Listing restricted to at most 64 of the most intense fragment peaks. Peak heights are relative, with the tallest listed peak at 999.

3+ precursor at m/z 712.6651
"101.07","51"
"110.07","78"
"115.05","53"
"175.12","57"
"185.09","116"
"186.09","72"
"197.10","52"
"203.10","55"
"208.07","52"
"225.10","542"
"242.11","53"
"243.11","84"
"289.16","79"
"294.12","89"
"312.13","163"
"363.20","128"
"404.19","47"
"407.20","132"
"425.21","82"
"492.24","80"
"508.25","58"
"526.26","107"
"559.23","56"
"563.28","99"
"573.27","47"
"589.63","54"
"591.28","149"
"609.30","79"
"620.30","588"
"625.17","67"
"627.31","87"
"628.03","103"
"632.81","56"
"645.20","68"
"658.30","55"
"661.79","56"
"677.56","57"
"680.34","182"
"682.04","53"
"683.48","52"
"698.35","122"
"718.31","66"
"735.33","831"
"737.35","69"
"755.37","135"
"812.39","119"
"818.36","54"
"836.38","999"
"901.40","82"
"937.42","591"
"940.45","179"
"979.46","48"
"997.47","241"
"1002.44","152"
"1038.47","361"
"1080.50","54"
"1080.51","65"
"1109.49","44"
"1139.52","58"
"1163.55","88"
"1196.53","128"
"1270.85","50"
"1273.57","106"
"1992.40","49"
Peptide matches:
- SHSITTAGGQGTTTTN(deam)GAETSR, almost certain, 99%
PTMs: deamidation on N16
Elemental formula: C83H138N28O38
Calculated mass: 2134.9727 Da
Mass error: +0.4 ppm
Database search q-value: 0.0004
Source protein: Uncharacterized protein (Tb04.3I12.90, Q583G4)
Protein positions: 104-125
Taxon: Trypanosoma brucei
Measured neutral mass: 2134.973 Da
Assignments: 175.12 is y1; 363.20 is y3; 492.24 is y4; 563.28 is y5; 620.30 is y6; 735.33 is y7; 836.38 is y8; 937.42 is y9; 1038.47 is y10; 1139.52 is y11; 1196.53 is y12; 225.10 is b2; 312.13 is b3; 425.21 is b4; 526.26 is b5; 627.31 is b6; 698.35 is b7; 755.37 is b8; 812.39 is b9; 940.45 is b10; 997.47 is b11; 718.31 is y7-NH3; 818.36 is y8-H2O; 294.12 is b3-H2O; 407.20 is b4-H2O; 508.25 is b5-H2O; 609.30 is b6-H2O; 680.34 is b7-H2O; 979.46 is b11-H2O; 1080.51 is b12-H2O; 591.28 is b13-H2O++; 197.10 is a2; 115.05 is internal-GG; 185.09 is internal-TT-H2O; 186.09 is internal-GQ; 203.10 is internal-TT; 243.11 is internal-GGQ; 101.07 is Imm-Q; 110.07 is Imm-H

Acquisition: Sample: Trypanosoma brucei. The sample: material: cells; time: bloodstream form. Protein cleavage by trypsin. MS used: Q Exactive. Processing: isotope clusters collapsed and converted to charge 1; other peaks left as measured.